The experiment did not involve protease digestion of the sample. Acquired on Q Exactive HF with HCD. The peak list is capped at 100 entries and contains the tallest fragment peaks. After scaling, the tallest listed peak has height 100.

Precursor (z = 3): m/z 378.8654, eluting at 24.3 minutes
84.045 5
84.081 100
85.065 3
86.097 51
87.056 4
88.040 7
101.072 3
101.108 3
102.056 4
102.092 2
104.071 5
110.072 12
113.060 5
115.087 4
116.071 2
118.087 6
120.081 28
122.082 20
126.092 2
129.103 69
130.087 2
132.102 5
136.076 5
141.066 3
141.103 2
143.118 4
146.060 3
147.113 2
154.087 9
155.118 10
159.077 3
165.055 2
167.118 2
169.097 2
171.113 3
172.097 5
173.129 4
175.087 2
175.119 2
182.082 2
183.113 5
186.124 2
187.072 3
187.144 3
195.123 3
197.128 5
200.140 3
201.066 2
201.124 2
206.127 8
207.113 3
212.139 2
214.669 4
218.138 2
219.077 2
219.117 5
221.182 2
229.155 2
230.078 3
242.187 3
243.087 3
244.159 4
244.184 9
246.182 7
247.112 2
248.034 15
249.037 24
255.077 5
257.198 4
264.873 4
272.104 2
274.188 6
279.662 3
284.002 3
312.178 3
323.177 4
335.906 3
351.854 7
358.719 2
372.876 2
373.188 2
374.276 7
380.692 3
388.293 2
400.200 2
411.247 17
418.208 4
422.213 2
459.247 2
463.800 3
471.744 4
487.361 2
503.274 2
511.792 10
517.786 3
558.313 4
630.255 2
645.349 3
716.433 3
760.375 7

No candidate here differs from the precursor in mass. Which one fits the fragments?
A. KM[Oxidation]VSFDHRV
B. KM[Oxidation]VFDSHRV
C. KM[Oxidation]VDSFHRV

C; KM[Oxidation]VDSFHRV.

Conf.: high, 99%
Ions assigned: 118.087 y1, 274.188 y2, 411.247 y3, 206.127 y3++, 558.313 y4, 279.662 y4++, 645.349 y5, 323.177 y5++, 760.375 y6, 380.692 y6++, 212.139 b2-CH4SO, 101.108 a1, 373.188 precursor-NH3+++, 84.081 immonium K-NH3, 88.040 immonium D, 110.072 immonium H, 120.081 immonium F